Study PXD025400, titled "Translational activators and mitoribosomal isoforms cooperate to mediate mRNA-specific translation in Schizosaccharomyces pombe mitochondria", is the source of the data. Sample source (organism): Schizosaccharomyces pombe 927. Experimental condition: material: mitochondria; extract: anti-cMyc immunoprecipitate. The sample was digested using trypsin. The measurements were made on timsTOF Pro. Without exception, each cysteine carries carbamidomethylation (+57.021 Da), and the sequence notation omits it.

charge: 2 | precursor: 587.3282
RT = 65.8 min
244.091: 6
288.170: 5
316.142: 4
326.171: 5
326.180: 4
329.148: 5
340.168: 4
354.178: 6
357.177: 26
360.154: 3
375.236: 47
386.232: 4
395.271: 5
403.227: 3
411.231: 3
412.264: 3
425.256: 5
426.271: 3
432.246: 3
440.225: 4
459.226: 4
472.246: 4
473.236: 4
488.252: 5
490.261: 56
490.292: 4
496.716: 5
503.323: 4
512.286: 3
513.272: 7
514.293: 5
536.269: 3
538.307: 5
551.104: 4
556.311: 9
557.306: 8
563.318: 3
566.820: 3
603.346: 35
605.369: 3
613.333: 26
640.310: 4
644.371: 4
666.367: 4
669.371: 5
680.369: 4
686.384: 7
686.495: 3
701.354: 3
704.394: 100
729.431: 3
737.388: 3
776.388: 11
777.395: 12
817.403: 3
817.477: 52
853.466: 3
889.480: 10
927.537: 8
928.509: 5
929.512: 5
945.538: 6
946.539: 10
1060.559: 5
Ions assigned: [(375.236, "y3 +SLR"), (490.261, "y4 +N(deam)"), (603.346, "y5 +L"), (704.394, "y6 +T"), (817.477, "y7 +I"), (945.538, "y8 +Q"), (1060.559, "y9 +D"), (357.177, "b3 +LDQ"), (473.236, "y4-NH3"), (686.384, "y6-H2O"), (928.509, "y8-NH3"), (244.091, "internal-DQ"), (929.512, "y8-NH3 M+1")]
Potential peptides:
1. LDQITLN(deam)SLR (0.99)
Modified residues: deamidation on N7 | Explained intensity: 57% | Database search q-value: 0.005 | From protein: Iron-sulfur clusters transporter atm1, mitochondrial (atm1, O14286) | Location: 507-516